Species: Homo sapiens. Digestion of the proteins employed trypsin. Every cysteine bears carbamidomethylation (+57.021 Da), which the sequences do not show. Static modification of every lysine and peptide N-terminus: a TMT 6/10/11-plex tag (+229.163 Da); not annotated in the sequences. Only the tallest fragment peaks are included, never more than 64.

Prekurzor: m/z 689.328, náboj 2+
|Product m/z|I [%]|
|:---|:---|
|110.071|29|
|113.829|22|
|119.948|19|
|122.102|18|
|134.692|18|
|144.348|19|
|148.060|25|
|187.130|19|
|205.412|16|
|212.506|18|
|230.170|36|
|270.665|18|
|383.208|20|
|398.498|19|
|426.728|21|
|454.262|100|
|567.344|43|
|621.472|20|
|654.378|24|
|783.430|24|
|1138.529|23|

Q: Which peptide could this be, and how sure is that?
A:
  SHLSESCSIE (0.98)

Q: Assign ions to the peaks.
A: {"b2+": 454.26, "b3+": 567.34, "cleaved tag": 230.17, "H immonium": 110.07, "y1+": 148.06, "b4+": 654.38, "b5+": 783.43, "b6-H2O++": 426.73, "b5-H2O++": 383.21}

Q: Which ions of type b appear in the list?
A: b2, b3, b4 and b5.

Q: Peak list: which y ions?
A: y1.

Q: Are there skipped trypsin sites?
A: Missed cleavages: none.

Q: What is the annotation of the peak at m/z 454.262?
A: Assignment for m/z 454.262: b2+, i.e. the first 2 residues (SH), charge 1+.